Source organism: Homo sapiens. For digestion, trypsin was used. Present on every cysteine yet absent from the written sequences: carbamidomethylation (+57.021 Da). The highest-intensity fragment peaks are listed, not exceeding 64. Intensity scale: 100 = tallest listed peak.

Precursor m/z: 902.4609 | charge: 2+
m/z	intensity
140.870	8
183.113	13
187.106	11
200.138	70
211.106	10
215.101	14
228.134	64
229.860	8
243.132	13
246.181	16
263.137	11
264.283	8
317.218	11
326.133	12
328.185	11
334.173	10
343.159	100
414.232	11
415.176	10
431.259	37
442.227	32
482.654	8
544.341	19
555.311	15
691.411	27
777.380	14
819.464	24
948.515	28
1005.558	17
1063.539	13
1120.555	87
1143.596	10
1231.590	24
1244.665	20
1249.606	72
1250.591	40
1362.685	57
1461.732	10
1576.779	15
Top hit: ELAQLWRVM(+15.99)TQQER (prob. 90%)
Formula: C77H126N24O24S
Monoisotopic mass: 1802.9098 Da
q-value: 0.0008
From protein: Meiosis initiator protein (MEIOSIN, C9JSJ3)
Position in protein: 573-586
Protein's organism: Homo sapiens
Neutral mass: 1802.907 Da
Fragment annotation: 243.132: b2; 414.232: a4; 442.227: b4; 555.311: b5; 1063.539: y8; 1143.596: b9; 1231.590: y9-H2O; 1249.606: y9; 1362.685: y10